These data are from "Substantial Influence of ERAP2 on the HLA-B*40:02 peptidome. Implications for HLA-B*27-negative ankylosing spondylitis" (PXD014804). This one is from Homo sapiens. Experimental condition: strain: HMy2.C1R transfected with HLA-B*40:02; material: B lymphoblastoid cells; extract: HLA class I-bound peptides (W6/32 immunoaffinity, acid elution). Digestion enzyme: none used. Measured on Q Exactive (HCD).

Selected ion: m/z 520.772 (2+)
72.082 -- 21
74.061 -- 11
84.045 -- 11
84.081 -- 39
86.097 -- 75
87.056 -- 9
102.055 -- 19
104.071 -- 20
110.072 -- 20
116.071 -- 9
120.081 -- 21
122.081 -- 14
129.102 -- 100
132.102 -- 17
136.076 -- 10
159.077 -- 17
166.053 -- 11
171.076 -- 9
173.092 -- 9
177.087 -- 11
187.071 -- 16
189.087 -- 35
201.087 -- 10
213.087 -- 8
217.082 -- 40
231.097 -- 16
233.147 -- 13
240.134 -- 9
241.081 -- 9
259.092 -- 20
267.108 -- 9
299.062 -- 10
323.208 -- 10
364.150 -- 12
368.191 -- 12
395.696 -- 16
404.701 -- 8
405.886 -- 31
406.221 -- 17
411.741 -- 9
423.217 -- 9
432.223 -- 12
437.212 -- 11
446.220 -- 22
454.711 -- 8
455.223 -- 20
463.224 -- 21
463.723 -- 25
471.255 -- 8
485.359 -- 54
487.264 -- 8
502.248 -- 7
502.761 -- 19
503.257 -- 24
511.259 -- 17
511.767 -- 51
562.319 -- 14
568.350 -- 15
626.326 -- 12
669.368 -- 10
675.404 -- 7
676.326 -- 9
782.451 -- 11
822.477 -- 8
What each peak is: 132.102 = y1 +L; 233.147 = y2 +T; 669.368 = y6; 782.451 = y7 +L; 259.092 = b2 +EE; 404.701 = b7++; 455.223 = b8++ +T; 241.081 = b2-H2O; 395.696 = b7-H2O++; 446.220 = b8-H2O++; 102.055 = a1; 231.097 = a2; 511.767 = precursor-H2O++; 74.061 = T immonium; 84.045 = E-H2O immonium; 84.081 = K-NH3 immonium; 86.097 = L/I immonium; 87.056 = N immonium; 110.072 = H immonium
Suggested sequence: EELKGHNTL (good)
Modified residues: none
Chemical formula: C44H73N13O16
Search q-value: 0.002
Neutral mass: 1039.529 Da
Residues the ladder does not order: K4-N7